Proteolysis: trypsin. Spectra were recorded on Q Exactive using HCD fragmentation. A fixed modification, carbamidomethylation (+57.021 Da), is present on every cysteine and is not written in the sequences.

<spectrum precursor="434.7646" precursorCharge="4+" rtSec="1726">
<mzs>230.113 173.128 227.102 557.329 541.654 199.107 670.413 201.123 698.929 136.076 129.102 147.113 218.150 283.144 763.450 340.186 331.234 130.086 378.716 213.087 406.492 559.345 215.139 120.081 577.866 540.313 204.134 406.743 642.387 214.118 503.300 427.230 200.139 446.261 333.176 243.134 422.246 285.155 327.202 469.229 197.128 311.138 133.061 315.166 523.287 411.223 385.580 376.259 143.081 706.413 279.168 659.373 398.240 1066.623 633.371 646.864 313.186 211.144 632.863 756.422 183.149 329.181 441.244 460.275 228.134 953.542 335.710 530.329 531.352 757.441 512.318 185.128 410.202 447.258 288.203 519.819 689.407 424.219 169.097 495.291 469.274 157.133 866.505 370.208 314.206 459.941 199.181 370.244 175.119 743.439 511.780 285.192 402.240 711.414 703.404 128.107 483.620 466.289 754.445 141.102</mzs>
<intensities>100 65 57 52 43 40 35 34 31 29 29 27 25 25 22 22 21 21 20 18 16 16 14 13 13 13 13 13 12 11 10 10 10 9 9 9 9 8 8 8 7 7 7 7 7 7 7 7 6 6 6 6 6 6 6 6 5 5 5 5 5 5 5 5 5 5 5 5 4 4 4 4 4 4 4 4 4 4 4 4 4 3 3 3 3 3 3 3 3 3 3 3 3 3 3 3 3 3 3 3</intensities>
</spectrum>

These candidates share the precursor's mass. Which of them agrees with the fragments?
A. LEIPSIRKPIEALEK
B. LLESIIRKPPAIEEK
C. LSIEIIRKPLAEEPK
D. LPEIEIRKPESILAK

D; LPEIEIRKPESILAK. Totals of matched b and y ions: 6 for A, 2 for B, 4 for C and 18 for D.

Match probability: 99%
Peaks accounted for:
129.10 y1-H2O
130.09 y1-NH3
147.11 y1
183.15 a2
200.14 y2-H2O
201.12 y2-NH3
211.14 b2
218.15 y2
314.21 y3-NH3
327.20 b8+++
331.23 y3
340.19 b3
385.58 y10+++
406.49 y14++++
406.74 y14++++ 13C
466.29 y12+++
469.23 internal-PEIE
469.27 b12+++
512.32 y9-H2O++
531.35 y5
541.65 y14+++
577.87 y10++
642.39 y11++
646.86 b11++
698.93 y12++
703.40 b12++
754.45 y13-H2O++
757.44 y7
763.45 y13++